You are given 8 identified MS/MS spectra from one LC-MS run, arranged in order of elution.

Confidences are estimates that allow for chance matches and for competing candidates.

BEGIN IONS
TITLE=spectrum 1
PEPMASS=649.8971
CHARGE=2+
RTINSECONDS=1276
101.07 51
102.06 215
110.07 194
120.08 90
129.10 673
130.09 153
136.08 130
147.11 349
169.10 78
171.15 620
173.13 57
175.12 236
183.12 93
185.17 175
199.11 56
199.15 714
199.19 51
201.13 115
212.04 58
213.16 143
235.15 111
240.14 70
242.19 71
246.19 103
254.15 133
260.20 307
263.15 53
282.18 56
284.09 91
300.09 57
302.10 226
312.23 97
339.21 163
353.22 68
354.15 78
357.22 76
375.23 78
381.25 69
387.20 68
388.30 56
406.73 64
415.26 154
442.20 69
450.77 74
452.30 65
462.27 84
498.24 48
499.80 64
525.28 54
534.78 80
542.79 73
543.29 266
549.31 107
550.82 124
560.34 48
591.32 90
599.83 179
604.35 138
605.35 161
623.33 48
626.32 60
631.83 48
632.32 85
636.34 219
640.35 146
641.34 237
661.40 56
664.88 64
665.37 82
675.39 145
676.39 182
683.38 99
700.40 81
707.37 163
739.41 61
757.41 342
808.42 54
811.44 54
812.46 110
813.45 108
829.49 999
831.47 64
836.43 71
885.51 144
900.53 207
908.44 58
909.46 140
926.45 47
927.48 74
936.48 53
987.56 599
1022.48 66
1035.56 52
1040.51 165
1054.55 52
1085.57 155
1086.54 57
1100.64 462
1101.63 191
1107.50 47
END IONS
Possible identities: {"VVLSAAATAAPSLK": "90%"}
Mods: none
Fragment matches: 129.10 y1-H2O, 130.09 y1-NH3, 147.11 y1, 171.15 a2, 199.15 b2, 240.14 internal AAP, 242.19 y2-H2O, 260.20 y2, 312.23 b3, 381.25 b4-H2O, 450.77 y10^2, 452.30 b5-H2O, 550.82 y12^2, 812.46 y9-NH3, 829.49 y9, 900.53 y10, 987.56 y11, 1100.64 y12
Further peaks fit a co-eluting peptide: TDHPEIGEGKPTPALSEEASSSSIR/4 at m/z 649.58, with 175.12 y1, 354.15 b3, 462.27 y4, 636.34 y6, 707.37 y7, 836.43 y8

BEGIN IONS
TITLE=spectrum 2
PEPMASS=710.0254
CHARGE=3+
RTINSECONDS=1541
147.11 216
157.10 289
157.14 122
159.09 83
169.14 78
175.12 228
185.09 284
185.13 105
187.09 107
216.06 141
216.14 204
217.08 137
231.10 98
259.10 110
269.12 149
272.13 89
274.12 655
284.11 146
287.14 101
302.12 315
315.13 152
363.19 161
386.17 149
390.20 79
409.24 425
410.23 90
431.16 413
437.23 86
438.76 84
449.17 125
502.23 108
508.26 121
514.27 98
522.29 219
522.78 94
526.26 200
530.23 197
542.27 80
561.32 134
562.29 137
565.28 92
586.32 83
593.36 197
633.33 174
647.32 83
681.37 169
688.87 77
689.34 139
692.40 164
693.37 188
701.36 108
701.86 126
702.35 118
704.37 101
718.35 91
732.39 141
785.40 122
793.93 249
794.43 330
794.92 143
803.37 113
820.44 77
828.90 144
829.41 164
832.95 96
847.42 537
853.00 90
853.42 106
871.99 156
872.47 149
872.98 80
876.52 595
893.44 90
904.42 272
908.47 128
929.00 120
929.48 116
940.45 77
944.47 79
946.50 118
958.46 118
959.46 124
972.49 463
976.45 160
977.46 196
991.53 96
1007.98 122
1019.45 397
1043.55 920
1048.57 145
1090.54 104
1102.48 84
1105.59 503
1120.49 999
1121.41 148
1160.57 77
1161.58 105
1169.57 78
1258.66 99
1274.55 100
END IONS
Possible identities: {"LAGTESPVREEPGEDFPAAR": "90%"}
Mods: none
Fragment matches: 157.14 a2, 175.12 y1, 185.13 b2, 561.32 y5, 718.35 b14-NH3^2, 785.40 y14^2, 828.90 y15^2, 829.41 y15^2 iso1, 893.44 y16^2, 959.46 y9, 977.46 b19^2, 1007.98 y19^2, 1169.57 b11
Further peaks fit a co-eluting peptide: SPSNGVGSLASKPVDVASDNVK/3 at m/z 710.05, with 147.11 y1, 185.09 b2, 272.13 b3, 386.17 b4, 633.33 y6, 732.39 y7, 847.42 y8, 1043.55 y10

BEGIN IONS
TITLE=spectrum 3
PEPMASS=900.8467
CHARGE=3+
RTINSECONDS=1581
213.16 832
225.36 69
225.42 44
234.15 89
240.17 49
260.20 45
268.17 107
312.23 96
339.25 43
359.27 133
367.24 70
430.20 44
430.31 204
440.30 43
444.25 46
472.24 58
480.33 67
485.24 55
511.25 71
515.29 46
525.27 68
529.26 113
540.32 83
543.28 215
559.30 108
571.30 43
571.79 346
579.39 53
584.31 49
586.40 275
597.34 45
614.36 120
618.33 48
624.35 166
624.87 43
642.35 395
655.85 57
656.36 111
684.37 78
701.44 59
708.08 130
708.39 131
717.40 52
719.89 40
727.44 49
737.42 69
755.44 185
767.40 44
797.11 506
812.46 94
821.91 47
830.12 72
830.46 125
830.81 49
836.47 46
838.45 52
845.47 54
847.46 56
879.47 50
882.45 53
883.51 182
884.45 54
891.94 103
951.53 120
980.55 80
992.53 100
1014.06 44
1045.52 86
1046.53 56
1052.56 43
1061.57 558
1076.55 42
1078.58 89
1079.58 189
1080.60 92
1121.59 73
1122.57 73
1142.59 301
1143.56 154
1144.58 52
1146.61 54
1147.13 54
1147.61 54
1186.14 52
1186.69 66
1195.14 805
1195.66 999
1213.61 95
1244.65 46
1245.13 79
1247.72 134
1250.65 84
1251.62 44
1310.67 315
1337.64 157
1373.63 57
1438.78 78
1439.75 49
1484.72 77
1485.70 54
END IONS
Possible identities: {"VLVPGIPGHHAAIKPAPPQTEQVESK": "90%"}
Mods: none
Fragment matches: 213.16 b2, 234.15 y2, 268.17 internal PGI, 312.23 b3, 367.24 internal LVPG, 444.25 y4-H2O, 559.30 internal PGIPGH, 571.79 y10^2, 579.39 b6, 655.85 y12^2, 719.89 y13^2, 797.11 y23^3, 830.12 y24^3, 830.46 y24^3 iso1, 838.45 y16-H2O^2, 847.46 y16^2, 1045.52 y9, 1052.56 y20-H2O^2, 1061.57 y20^2, 1142.59 y10, 1146.61 y22^2, 1186.14 y23-H2O^2, 1195.14 y23^2, 1213.61 y11, 1244.65 y24^2, 1310.67 y12, 1438.78 y13

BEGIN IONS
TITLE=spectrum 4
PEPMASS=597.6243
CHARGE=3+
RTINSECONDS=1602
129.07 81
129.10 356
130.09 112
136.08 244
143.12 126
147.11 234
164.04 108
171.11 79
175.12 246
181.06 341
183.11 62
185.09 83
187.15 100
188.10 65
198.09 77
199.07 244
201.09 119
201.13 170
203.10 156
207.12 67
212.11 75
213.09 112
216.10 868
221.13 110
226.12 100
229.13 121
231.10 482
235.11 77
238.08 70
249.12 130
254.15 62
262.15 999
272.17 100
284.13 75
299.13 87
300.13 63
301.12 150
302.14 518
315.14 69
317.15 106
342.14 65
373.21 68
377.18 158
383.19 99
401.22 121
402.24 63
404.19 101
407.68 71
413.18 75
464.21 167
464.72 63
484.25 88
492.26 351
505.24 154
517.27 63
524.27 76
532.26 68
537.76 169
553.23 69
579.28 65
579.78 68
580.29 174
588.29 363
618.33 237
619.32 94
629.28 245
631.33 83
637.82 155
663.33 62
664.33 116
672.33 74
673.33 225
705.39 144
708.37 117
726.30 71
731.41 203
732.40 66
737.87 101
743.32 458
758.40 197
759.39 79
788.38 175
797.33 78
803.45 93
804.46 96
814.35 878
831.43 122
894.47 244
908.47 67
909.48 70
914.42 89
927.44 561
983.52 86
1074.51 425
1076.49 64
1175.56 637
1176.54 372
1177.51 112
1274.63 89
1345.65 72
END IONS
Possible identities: {"SQTEAVTFLANHDDSR": "99%"}
Mods: none
Fragment matches: 143.12 internal AV-CO, 171.11 internal AV, 175.12 y1, 183.11 internal VT-H2O, 188.10 a2, 198.09 b2-H2O, 199.07 b2-NH3, 201.09 internal EA, 201.13 internal VT, 203.10 internal TE-CO, 213.09 internal TE-H2O, 216.10 b2, 231.10 internal TE, 262.15 y2, 284.13 internal TEA-H2O, 299.13 b3-H2O, 302.14 internal TEA, 315.14 y5^2, 317.15 b3, 377.18 y3, 407.68 y7^2, 537.76 y9^2, 579.28 y10-H2O^2, 579.78 y10-NH3^2, 588.29 y10^2, 629.28 y5, 637.82 y11^2, 664.33 y12-H2O^2, 673.33 y12^2, 726.30 y6-NH3, 737.87 y13^2, 743.32 y6, 788.38 y14^2, 797.33 y7-NH3, 814.35 y7, 927.44 y8, 1074.51 y9, 1175.56 y10, 1274.63 y11, 1345.65 y12

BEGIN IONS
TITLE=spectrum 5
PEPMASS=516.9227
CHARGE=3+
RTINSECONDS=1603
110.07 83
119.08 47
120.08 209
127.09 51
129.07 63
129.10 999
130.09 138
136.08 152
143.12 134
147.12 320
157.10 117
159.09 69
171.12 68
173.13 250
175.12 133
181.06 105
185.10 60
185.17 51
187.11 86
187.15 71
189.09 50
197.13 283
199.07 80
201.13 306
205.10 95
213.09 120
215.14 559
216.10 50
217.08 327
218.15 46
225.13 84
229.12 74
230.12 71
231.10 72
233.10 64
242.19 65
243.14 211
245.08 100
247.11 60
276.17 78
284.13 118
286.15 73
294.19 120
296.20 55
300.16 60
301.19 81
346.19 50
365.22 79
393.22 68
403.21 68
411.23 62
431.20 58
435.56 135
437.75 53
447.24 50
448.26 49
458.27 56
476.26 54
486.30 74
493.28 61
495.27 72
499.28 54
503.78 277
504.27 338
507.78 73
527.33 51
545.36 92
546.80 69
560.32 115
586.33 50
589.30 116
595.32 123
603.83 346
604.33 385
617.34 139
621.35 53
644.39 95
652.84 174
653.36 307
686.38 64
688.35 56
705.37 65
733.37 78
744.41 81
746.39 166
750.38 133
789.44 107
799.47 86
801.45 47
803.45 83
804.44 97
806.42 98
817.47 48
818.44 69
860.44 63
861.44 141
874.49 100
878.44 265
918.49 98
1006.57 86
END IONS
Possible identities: {"DEPDAFKELGTGNR": "90%"}
Mods: none
Fragment matches: 120.08 imm. F, 175.12 y1, 217.08 a2, 245.08 b2, 346.19 y3, 435.56 y12^3, 437.75 y8^2, 447.24 y4, 504.27 y5, 546.80 y10^2, 617.34 y6, 652.84 y12^2, 746.39 y7, 874.49 y8
Further peaks fit a co-eluting peptide: ELVSLKQEQQAFK/3 at m/z 516.63, with 147.12 y1, 243.14 b2, 294.19 y2, 365.22 y3, 493.28 y4, 621.35 y5, 878.44 y7

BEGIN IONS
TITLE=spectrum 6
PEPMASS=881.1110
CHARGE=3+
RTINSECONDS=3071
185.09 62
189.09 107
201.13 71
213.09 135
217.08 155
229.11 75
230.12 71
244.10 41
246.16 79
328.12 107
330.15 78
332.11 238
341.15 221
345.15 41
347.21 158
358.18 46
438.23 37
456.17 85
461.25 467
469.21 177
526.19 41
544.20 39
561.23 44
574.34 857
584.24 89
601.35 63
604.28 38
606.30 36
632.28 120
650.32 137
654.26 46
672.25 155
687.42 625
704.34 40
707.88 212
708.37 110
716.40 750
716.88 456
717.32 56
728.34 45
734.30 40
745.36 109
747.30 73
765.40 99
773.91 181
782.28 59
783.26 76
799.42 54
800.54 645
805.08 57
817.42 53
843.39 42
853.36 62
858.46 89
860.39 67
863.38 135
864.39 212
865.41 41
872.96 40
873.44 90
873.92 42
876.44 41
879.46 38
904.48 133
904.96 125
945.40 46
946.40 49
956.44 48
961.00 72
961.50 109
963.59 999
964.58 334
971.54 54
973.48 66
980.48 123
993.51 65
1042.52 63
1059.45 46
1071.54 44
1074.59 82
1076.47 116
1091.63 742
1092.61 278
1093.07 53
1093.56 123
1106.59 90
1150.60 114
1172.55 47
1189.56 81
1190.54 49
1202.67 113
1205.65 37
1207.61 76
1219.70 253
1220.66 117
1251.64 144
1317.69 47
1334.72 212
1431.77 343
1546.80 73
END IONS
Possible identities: {"VEPMTYLGSSQNEVLNTKPDYQK": "90%"}
Mods: none
Fragment matches: 201.13 a2, 438.23 y3, 650.32 y5, 879.46 y7, 961.00 y17^2, 961.50 y17^2 iso1, 993.51 y8, 1042.52 y18^2, 1093.07 y19^2, 1093.56 y19^2 iso1, 1106.59 y9, 1205.65 y10, 1317.69 y11-NH3, 1334.72 y11
Further peaks fit a co-eluting peptide: SEDPDQQYLILNTAR/2 at m/z 881.95, with 217.08 b2, 246.16 y2, 332.11 b3, 347.21 y3, 461.25 y4, 574.34 y5, 672.25 b6, 687.42 y6, 1076.47 b9, 1091.63 y9, 1431.77 y12, 1546.80 y13

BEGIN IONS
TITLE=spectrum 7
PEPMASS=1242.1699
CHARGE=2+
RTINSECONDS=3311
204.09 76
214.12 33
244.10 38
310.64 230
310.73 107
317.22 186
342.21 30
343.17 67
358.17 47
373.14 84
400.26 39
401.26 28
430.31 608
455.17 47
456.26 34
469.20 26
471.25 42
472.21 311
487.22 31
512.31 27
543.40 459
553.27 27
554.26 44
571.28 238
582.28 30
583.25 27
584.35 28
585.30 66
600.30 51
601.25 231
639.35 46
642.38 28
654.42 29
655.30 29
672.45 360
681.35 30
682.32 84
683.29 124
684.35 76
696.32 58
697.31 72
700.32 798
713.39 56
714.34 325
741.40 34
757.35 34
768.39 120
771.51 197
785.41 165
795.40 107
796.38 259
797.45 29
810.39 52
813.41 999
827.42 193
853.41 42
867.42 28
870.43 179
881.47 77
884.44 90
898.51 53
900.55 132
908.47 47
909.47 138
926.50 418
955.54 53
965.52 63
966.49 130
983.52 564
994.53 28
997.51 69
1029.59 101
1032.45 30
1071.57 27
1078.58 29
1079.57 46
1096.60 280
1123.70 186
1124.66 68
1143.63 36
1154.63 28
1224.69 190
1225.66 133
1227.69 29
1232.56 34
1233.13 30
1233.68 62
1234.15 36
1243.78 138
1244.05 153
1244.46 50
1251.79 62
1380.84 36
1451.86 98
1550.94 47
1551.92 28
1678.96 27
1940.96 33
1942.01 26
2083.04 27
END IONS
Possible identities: {"GDVASC(+57.02)NTQVAEKPVLTAVPGITR": "90%"}
Mods: carbamidomethylation on C6
Fragment matches: 343.17 b4, 797.45 y8-NH3, 1032.45 b10, 1123.70 y11, 1233.13 precursor-H2O^2, 1251.79 y12, 1380.84 y13, 1451.86 y14, 1550.94 y15, 1678.96 y16, 1940.96 b19

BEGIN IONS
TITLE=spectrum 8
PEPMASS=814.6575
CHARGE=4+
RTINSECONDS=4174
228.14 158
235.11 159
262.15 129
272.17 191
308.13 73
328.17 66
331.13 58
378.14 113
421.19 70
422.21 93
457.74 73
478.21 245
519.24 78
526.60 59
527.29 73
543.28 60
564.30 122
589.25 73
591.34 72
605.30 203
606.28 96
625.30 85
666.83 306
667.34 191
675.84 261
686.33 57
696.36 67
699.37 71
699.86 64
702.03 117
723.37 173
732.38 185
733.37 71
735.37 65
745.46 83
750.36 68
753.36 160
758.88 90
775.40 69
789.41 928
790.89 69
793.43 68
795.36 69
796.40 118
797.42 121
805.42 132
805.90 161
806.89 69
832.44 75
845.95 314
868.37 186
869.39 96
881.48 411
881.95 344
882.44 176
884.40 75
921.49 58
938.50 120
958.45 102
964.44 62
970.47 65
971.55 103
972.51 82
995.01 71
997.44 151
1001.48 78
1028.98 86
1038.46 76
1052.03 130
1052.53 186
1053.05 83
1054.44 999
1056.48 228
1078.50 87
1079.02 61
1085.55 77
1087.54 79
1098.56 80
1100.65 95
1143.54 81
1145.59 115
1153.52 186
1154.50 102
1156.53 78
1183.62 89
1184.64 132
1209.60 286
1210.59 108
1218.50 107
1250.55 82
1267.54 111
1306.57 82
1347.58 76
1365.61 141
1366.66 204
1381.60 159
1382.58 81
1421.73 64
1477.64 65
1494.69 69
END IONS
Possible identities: {"SLRPHHDASTFTINIALNNVGEDFQGGGC(+57.02)K": "99%"}
Mods: carbamidomethylation on C29
Fragment matches: 328.17 internal NNV, 421.19 y4, 422.21 b7^2, 457.74 b8^2, 478.21 y5, 526.60 b14^3, 564.30 b15^3, 589.25 y6-NH3, 591.34 b5, 606.28 y6, 625.30 b11^2, 666.83 b12-H2O^2, 667.34 b12-NH3^2, 675.84 b12^2, 723.37 b13-H2O^2, 732.38 b13^2, 753.36 y7, 789.41 b14^2, 845.95 b15^2, 868.37 y8, 881.48 b16^2, 995.01 b18^2, 1001.48 b9, 1052.03 b19^2, 1052.53 b19^2 iso1, 1054.44 y10, 1153.52 y11, 1267.54 y12, 1381.60 y13, 1477.64 y14-NH3, 1494.69 y14

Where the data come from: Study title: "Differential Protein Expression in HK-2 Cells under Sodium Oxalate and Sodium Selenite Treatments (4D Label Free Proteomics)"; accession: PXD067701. Derived from Homo sapiens. Conditions of this sample: strain: HK-2; material: cells. Protease: trypsin. Acquired on Q Exactive with HCD.